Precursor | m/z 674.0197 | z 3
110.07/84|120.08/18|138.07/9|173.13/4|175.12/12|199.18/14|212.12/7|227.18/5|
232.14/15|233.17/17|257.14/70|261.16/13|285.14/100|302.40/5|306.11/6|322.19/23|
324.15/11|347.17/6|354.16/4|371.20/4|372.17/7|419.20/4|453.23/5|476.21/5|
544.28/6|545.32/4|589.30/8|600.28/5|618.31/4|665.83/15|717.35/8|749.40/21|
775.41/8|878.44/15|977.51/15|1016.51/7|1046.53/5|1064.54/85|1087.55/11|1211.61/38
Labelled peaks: 175.12 [y1] | 545.32 [y3] | 775.41 [y5] | 227.18 [b2] | 199.18 [a2]
Peptide call: LLSAM(ox)LVSEGDLTEQK(gg)R
Conf.: 90%
Competing matches: none close
PTMs: oxidation on M5 and a diglycine remnant of ubiquitin on K16
Monoisotopic mass: 2019.0307 Da
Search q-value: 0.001
Stretches of unproven order: S3-L12, T13-E14, Q15-K16
Probably co-isolated: HFSVEGQLEFR, 2+, precursor 674.84. Ions: 285.14 [b2] | 322.19 [y2] | 372.17 [b3] | 600.28 [b5] | 749.40 [y6] | 878.44 [y7] | 977.51 [y8] | 1064.54 [y9] | 1211.61 [y10]

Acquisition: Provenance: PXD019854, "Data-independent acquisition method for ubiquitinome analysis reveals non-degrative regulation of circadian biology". The sample was taken from Homo sapiens. The enzyme used for digestion was trypsin. Spectra from Q Exactive, fragmentation method HCD.